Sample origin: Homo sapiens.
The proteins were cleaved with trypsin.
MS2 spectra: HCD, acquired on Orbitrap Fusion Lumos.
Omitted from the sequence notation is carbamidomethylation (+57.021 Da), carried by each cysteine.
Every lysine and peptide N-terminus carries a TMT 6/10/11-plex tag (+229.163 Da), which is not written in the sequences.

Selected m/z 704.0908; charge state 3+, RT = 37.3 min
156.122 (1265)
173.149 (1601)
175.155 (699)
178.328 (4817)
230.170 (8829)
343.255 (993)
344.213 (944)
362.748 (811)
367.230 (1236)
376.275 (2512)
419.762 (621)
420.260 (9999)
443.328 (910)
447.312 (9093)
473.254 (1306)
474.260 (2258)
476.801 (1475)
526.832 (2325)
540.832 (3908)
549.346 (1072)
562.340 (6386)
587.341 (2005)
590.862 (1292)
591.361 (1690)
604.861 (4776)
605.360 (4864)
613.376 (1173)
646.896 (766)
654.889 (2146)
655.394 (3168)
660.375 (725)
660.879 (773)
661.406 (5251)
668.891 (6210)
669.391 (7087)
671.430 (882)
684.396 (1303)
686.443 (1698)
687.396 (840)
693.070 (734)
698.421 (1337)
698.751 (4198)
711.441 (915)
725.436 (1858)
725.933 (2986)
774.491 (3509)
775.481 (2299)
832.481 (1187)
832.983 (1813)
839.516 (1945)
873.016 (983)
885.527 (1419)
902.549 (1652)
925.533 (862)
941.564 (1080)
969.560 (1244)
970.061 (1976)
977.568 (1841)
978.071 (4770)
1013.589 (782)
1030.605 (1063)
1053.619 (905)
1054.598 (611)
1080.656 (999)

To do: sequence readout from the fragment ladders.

Precursor: m/z 704.0908; charge: 3+; neutral mass: 2109.251 Da.

Series: y; read from: C-terminus; start: water plus a proton (19.018):
y1 376.275: +357.257 = K(+229.16)
y2 447.312: +71.037 = A
y3 562.340: +115.028 = D
y4 661.406: +99.066 = V
y5 774.491: +113.085 = L/I
y6 902.549: +128.058 = Q
y7 1030.605: +128.056 = Q
MH+ minus the last y ion: 1079.65 = a gap, not read here

b ions read from the N-terminal end; the starting point is a proton (1.007):
b1 367.230: +366.223 = H with the terminal +229.16
b3 839.516: +472.286 = possibly D + K(+229.16)
b5 1080.656: +241.140 = possibly L/I + Q

Putting the steps together: H[gap 472.286][gap 241.140]QQLVDAK. This is not a full sequence. L = Leu or Ile.

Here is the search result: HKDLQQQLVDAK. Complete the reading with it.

472.286: K(tmt)D, 472.285 by calculation
241.140: LQ, 241.143 by calculation
Peptide mass: 2109.251 Da (calculated).

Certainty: 0.99
Identified fragments: 420.260 = b3^2+, 447.312 = y2, 230.170 = tag ion, 669.391 = b7^2+ M+1, 562.340 = y3, 668.891 = b7^2+, 661.406 = y4, 605.360 = b6^2+ M+1, 604.861 = b6^2+, 540.832 = b5^2+, 774.491 = y5, 725.933 = b8^2+ M+1, 376.275 = y1, 839.516 = b3, 725.436 = b8^2+, 832.983 = b10^2+ M+1, 902.549 = y6, 476.801 = b4^2+, 885.527 = y6-NH3, 698.421 = precursor-NH3^3+, 367.230 = b1, 832.481 = b10^2+, 1030.605 = y7, 1080.656 = b5, 362.748 = b2^2+, 1013.589 = y7-NH3, 660.879 = b7-NH3^2+ M+1, 660.375 = b7-NH3^2+